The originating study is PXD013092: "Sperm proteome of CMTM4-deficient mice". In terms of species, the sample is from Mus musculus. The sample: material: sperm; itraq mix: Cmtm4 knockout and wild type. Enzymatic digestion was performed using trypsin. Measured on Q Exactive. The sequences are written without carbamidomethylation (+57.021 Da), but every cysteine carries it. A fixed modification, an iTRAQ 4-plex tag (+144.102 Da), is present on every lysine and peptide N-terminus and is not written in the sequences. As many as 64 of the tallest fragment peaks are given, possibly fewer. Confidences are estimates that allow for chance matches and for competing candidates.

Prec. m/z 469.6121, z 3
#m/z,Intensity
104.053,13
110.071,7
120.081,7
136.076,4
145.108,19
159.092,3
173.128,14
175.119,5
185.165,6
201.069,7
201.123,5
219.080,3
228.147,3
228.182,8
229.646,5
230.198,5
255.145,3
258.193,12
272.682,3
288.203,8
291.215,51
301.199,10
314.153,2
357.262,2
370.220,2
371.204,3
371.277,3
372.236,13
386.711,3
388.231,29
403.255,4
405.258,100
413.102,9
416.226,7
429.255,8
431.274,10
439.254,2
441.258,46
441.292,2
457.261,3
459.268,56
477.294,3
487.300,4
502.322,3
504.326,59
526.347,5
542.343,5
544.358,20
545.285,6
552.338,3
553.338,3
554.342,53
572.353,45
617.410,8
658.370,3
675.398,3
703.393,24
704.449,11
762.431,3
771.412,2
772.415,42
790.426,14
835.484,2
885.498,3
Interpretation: LNSLMSLVNK (0.99)
Modifications: only the fixed ones | Calculated mass: 1405.8207 Da | Share of listed intensity explained: 81% | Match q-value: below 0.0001 | Protein: 26S proteasome non-ATPase regulatory subunit 12 (Psmd12, Q9D8W5) | Precursor neutral mass: 1405.814 Da
Annotated peaks: y2+ 405.258; y3+ 504.326; b3+ 459.268; b4-H2O+ 554.342; y1+ 291.215; b3-H2O+ 441.258; b4+ 572.353; b6-H2O+ 772.415; y2-NH3+ 388.231; b5+ 703.393; a4+ 544.358; whole tag 145.108; b6+ 790.426; SL-CO internal 173.128; immonium M 104.053; b2+ 372.236; b1+ 258.193; y5+ 704.449; a3+ 431.274; y4+ 617.410; MS-H2O internal 201.069; SL internal 201.123; a1+ 230.198; y3-NH3+ 487.300; a6+ 762.431; MS internal 219.080; b7-H2O+ 885.498; a5+ 675.398; y6+ 835.484